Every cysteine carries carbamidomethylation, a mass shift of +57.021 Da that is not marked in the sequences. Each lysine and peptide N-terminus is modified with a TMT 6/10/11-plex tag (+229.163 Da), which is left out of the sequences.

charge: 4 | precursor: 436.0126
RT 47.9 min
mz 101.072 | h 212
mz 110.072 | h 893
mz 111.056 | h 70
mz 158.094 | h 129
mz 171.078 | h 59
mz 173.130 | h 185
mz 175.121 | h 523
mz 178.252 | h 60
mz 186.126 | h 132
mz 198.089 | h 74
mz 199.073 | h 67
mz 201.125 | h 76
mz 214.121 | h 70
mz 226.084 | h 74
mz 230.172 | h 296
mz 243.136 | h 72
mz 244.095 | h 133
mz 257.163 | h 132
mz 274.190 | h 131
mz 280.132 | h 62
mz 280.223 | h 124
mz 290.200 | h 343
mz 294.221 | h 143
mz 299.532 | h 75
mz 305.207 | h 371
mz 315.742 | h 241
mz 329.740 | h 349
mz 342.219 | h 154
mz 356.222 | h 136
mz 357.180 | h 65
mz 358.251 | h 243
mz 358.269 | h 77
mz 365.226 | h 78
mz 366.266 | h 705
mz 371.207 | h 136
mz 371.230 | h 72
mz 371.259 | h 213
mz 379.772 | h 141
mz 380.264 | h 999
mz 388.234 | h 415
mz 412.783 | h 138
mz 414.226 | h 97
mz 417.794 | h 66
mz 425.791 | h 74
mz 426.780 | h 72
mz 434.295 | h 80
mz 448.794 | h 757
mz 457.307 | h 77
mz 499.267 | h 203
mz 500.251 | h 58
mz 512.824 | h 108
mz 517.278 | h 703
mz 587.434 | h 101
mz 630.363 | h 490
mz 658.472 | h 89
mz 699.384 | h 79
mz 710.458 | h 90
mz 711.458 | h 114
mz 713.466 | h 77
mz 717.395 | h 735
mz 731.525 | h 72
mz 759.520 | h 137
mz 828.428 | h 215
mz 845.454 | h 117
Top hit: KATHQSLENVR
Conf.: firm
PTMs: only the fixed ones; Chemical formula: C69[13C]8H131N21[15N]2O22; Calculated mass: 1740.0048 Da; Mass error: +9.5 ppm; Cleavages seen: 10 of 10; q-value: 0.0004; Residues the ladder does not order: none
Fragment ions: 101.072: immonium Q, 110.072: immonium H, 158.094: y_1-NH3, 173.130: int SL-CO, 175.121: y_1, 186.126: int NV-CO, 201.125: int SL, 214.121: int NV, 226.084: int EN-H2O, 230.172: intact tag, 243.136: int LE, 244.095: int EN, 257.163: y_2-NH3, 274.190: y_2, 294.221: b_1²⁺, 299.532: b_4³⁺, 329.740: b_2²⁺, 342.219: b_5³⁺, 357.180: int LEN, 371.207: y_3-NH3, 371.230: b_6³⁺, 371.259: b_3-H2O²⁺, 380.264: b_3²⁺, 388.234: y_3, 414.226: y_7-H2O²⁺, 448.794: b_4²⁺, 499.267: y_4-H2O, 500.251: y_4-NH3, 512.824: b_5²⁺, 517.278: y_4, 587.434: b_1, 630.363: y_5, 658.472: b_2, 699.384: y_6-H2O, 717.395: y_6, 731.525: a_3, 759.520: b_3, 828.428: y_7-NH3, 845.454: y_7

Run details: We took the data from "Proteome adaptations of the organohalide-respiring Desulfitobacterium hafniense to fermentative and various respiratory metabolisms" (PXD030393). The sample derives from Desulfitobacterium hafniense DCB-2. Proteolysis: trypsin. Mass spectrometer: Orbitrap Fusion Lumos. Fragmentation method: HCD.